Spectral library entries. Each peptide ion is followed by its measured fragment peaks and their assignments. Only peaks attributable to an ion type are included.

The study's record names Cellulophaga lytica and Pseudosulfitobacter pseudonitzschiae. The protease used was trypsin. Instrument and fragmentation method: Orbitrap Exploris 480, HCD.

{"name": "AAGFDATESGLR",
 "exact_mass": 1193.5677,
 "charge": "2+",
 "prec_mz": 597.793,
 "MZ": [1123.54, 1052.50, 995.48, 848.41, 831.39, 830.41, 733.38, 715.37, 662.35, 588.79, 561.30, 517.75, 498.25, 489.23, 462.20, 444.19, 432.26, 416.19, 391.16, 345.22, 320.12, 276.13, 263.10, 205.10, 200.10, 177.10, 175.12, 171.11, 143.08, 120.08, 115.09, 102.06],
 "abundance": [3, 50, 14, 100, 3, 8, 53, 4, 50, 3, 23, 4, 3, 3, 5, 3, 19, 4, 6, 5, 15, 3, 5, 8, 21, 22, 18, 3, 23, 26, 24, 7],
 "ion": ["y11", "y10", "y9", "y8", "y8-17", "y8-18", "y7", "y7-18", "y6", "p-18(2+)", "y5", "y10-18(2+)", "y9(2+)", "y9-18(2+)", "b5", "b5-18", "y4", "y8-17(2+)", "int AGFD", "y3", "int GFD", "int AGF", "int FD", "int GF", "b3", "int GF-28", "y1", "int GL", "b2", "immonium F", "a2", "immonium E"]}
Probability: 99%

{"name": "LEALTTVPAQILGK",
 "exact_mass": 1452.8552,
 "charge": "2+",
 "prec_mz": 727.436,
 "MZ": [1211.73, 1140.71, 1027.62, 926.57, 825.52, 710.41, 709.42, 611.34, 528.30, 523.32, 430.30, 427.25, 410.24, 399.26, 369.21, 317.22, 314.17, 297.16, 286.18, 268.17, 243.13, 215.14, 204.13, 147.11, 130.09, 129.10, 102.06, 101.07],
 "abundance": [24, 23, 99, 61, 39, 9, 11, 7, 6, 19, 12, 8, 24, 16, 8, 11, 100, 23, 8, 8, 75, 41, 12, 22, 8, 37, 7, 8],
 "ion": ["y12", "y11", "y10", "y9", "y8", "b7-18", "y7-17", "b6-18", "b5", "int PAQIL", "y4", "b4", "int PAQI", "a4", "int TVPA", "y3", "b3", "int PAQ", "a3", "int VPA", "b2", "a2", "y2", "y1", "y1-17", "y1-18", "immonium E", "immonium Q"]}
Probability: 99%

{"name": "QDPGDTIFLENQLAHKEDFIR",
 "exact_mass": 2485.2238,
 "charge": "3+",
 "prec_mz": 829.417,
 "MZ": [1499.75, 1370.71, 1179.59, 1128.61, 1122.08, 1113.56, 1113.08, 1073.56, 1045.04, 1015.53, 987.53, 944.50, 937.00, 880.46, 871.94, 823.42, 806.93, 750.38, 748.39, 685.86, 679.34, 597.22, 550.30, 495.18, 484.24, 472.75, 435.27, 371.16, 270.11, 244.09, 227.07, 226.08, 216.10, 175.12, 155.08, 120.08, 110.07, 101.07],
 "abundance": [6, 7, 6, 11, 99, 12, 9, 25, 14, 22, 40, 23, 34, 100, 9, 49, 35, 25, 67, 14, 11, 10, 6, 8, 10, 7, 18, 17, 32, 27, 13, 21, 14, 11, 8, 10, 14, 8],
 "ion": ["y12", "y11", "y20(2+)", "y9", "y19(2+)", "y19-17(2+)", "y19-18(2+)", "y18(2+)", "y17(2+)", "y8", "y16(2+)", "y7", "y15(2+)", "y14(2+)", "y14-17(2+)", "p-18(3+)", "y13(2+)", "y12(2+)", "y19(3+)", "y11(2+)", "y5", "b6-17", "y4", "b5-18", "int PGDTI", "y7(2+)", "y3", "int PGDT", "int DPG", "b2", "b2-17", "b2-18", "a2", "y1", "int PG", "immonium F", "immonium H", "a1"]}
Probability: 99%